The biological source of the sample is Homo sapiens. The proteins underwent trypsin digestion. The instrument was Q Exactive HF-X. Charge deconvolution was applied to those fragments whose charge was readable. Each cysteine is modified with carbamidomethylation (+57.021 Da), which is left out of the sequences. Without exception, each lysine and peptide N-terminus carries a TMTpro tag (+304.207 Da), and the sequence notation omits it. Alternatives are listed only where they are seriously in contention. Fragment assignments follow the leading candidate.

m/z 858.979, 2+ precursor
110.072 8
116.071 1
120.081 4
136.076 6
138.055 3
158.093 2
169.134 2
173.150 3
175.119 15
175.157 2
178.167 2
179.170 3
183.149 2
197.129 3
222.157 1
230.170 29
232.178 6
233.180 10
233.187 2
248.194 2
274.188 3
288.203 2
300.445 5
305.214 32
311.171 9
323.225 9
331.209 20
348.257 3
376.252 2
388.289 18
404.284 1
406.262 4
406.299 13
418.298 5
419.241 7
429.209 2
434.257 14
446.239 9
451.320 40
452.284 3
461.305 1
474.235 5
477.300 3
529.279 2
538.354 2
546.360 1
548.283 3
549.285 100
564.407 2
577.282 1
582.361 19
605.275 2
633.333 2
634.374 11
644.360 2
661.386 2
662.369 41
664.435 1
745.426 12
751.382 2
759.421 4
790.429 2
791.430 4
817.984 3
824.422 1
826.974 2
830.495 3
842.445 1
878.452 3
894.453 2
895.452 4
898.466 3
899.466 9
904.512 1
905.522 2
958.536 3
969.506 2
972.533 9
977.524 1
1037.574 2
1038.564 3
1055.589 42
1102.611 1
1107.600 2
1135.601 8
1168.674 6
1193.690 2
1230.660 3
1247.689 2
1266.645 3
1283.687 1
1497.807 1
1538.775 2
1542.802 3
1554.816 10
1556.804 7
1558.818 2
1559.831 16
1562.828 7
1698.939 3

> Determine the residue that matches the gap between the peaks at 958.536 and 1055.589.
The match is proline (P): gap 97.053, residue mass 97.053.

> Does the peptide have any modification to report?
Negative.

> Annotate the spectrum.
451.320 is y(1) +K, 582.361 is y(2) +M, 745.426 is y(3) +Y, 958.536 is y(5) +VN, 1055.589 is y(6) +P, 1168.674 is y(7) +I, 434.257 is b(1) +E, 549.285 is b(2) +D, 662.369 is b(3) +I, 759.421 is b(4) +P, 972.533 is b(6) +VN, 1135.601 is b(7) +Y, 1266.645 is b(8) +M, 842.445 is y(4)-17, 1038.564 is y(6)-17, 644.360 is b(3)-18, 406.262 is a(1), 634.374 is a(3), 1107.600 is a(7), 169.134 is int PV-28, 197.129 is int PV, 311.171 is int PVN, 474.235 is int PVNY, 605.275 is int PVNYM, 136.076 is immonium Y, 305.214 is tag ion

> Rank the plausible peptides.
EDIPVNYMK (prob. 0.99)